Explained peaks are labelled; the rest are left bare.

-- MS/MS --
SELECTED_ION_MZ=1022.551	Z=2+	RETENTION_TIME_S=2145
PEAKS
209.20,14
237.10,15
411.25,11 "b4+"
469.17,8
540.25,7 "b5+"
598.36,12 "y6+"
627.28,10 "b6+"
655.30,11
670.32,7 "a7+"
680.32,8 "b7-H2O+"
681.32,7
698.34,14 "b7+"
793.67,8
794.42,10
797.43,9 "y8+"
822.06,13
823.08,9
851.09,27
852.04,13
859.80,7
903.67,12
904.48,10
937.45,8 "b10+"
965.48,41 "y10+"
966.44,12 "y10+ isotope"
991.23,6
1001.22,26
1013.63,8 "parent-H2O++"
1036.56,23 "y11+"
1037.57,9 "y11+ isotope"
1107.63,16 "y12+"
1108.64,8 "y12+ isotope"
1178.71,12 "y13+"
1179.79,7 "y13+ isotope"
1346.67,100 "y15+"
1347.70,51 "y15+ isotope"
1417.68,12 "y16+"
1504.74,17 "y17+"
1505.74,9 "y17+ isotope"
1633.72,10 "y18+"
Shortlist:
1) APAK[Carbamyl]ESAPAAAAPAAQPALAAR, probability 25%
2) [Carbamyl]-APAKESAPAAAAPAAQPALAAR, probability 10%
Same sequence; the site is what is uncertain.
Precursor neutral mass: 2043.087 Da

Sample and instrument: Proteins were proteolysed with trypsin. The mass spectrometer used was Orbitrap Fusion, with HCD as the fragmentation method. The fragment scans are low resolution (about ±0.5 m/z).